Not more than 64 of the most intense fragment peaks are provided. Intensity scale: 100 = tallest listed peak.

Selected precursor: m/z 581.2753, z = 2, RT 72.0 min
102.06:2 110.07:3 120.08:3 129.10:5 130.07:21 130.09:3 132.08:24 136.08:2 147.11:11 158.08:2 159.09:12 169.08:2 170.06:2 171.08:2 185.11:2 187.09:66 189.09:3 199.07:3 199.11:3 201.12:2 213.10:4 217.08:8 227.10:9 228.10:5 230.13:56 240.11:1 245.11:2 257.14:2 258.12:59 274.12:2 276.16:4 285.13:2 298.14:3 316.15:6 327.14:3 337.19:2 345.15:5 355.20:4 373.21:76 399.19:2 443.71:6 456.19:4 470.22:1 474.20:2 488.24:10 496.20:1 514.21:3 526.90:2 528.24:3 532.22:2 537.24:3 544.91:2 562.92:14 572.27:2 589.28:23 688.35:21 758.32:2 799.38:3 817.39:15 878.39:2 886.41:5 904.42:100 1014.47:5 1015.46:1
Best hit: AWSEVTDPEK
Est. probability: 99%
Formula: C51H76N12O19
Monoisotopic mass: 1160.5350 Da
Precursor mass error: +0.9 ppm
Backbone bonds with an ion: 8 of 9
From protein: Ubiquitin carboxyl-terminal hydrolase 7 (USP7, Q93009)
Position in protein: 172-181
Residues whose order the peaks leave open: A1-W2
What each peak is:
ion	m/z
y8	904.42
y3	373.21
b2	258.12
a2	230.13
y5	589.28
y6	688.35
y7	817.39
imm. W	159.09
y1	147.11
y4	488.24
int(PE)	227.10
int(SE)	217.08
y8-H2O++	443.71
int(SEV)	316.15
y1-H2O	129.10
y8-H2O	886.41
b3	345.15
b4-H2O	456.19
y3-H2O	355.20
y2	276.16
int(SEV-H2O)	298.14
y9-NH3++	537.24
y1-NH3	130.09
b3-H2O	327.14
int(SE-H2O)	199.07
int(SE-CO)	189.09
y7-H2O	799.38
int(PE-CO)	199.11
p-H2O++	572.27
b4	474.20
int(VT)	201.12
int(WS)	274.12
imm. E	102.06
y4-H2O	470.22
b2-H2O	240.11

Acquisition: The sample derives from Homo sapiens. Sample conditions: material: colorectal tissue, microdissected cells (FFPE); clinical group: adenoma. Fragment ions were generated by HCD.